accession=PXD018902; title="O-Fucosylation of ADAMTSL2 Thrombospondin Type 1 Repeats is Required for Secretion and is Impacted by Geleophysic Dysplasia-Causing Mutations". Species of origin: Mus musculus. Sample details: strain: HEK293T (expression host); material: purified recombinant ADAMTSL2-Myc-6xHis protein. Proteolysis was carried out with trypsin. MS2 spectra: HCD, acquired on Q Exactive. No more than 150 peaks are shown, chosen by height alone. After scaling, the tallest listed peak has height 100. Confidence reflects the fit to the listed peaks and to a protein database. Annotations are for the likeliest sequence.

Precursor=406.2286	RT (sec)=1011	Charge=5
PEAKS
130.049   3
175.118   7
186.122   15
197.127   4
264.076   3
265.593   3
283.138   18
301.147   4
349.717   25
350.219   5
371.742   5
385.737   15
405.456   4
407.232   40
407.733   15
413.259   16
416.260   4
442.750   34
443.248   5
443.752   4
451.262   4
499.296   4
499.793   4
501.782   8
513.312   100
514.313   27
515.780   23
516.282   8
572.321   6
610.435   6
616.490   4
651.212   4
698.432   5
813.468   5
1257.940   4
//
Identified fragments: y1 +R (175.118), y3 +QI (416.260), y4 +P (513.312), y6 +GK (698.432), y6++ (349.717), y7 +N(deam) (813.468), y8++ +A (442.750), y9++ +L (499.296), b5 (610.435), b6++ +C(cam) (385.737), b7++ +M (451.262), b8++ +E (515.780), b9++ +L (572.321), internal-GK (186.122), internal-N(deam)GK (301.147), y6++ iso1 (350.219), y8++ iso1 (443.248), y8++ iso2 (443.752), y9++ iso1 (499.793), y4 iso1 (514.313), b8++ iso1 (516.282)
Top candidate: KRLVLC(cam)MELAN(deam)GKPQIR (prob. 0.99)
Mods: carbamidomethylation on C6 and deamidation on N11
Calculated monoisotopic mass: 2026.1180 Da
Share of listed intensity explained: 70%
Protein: ADAMTS-like protein 2 (Adamtsl2, Q7TSK7)
Observed mass: 2026.107 Da